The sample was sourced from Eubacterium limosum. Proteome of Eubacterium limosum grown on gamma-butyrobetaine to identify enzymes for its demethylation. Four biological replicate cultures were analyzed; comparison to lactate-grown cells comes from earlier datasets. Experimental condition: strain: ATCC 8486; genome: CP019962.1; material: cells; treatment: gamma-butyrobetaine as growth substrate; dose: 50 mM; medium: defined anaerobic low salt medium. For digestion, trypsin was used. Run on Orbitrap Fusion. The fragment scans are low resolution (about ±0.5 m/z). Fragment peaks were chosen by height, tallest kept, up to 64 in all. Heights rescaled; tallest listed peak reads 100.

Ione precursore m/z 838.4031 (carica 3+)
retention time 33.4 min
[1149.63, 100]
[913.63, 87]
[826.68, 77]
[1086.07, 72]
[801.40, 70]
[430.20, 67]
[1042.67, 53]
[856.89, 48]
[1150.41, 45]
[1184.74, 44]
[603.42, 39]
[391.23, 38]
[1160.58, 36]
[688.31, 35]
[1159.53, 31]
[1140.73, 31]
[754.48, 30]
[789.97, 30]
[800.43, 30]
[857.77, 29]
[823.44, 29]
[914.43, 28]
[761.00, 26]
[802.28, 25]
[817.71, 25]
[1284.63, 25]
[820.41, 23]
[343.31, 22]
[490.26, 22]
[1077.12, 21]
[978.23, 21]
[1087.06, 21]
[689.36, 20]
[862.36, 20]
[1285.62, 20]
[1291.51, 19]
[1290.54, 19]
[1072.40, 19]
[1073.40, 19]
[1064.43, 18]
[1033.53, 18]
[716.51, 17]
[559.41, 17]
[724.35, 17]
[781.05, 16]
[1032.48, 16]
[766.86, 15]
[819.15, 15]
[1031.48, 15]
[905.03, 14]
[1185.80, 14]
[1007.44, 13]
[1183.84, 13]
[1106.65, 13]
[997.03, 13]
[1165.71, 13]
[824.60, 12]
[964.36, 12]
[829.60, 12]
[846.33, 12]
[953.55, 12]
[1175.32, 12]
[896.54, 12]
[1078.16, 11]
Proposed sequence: NTPVADTYTTTDGDFIIEESPVK
Reliability: 90%
Alternative assignments: none found
Modified residues: none; Precursor error: +0.7 ppm; Cleavages seen: 9 of 22; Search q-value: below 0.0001
What each peak is: 343.31 y(3), 430.20 y(4), 559.41 y(5), 688.31 y(6), 689.36 y(6) isotope, 800.43 b(15)++, 801.40 y(7), 802.28 y(7) isotope, 826.68 y(15)++, 856.89 b(16)++, 862.36 b(8), 896.54 y(8)-H2O, 913.63 b(17)++, 978.23 b(18)++, 1033.53 b(19)-H2O++, 1042.67 b(19)++, 1064.43 b(10), 1077.12 b(20)-H2O++, 1086.07 b(20)++, 1149.63 y(21)++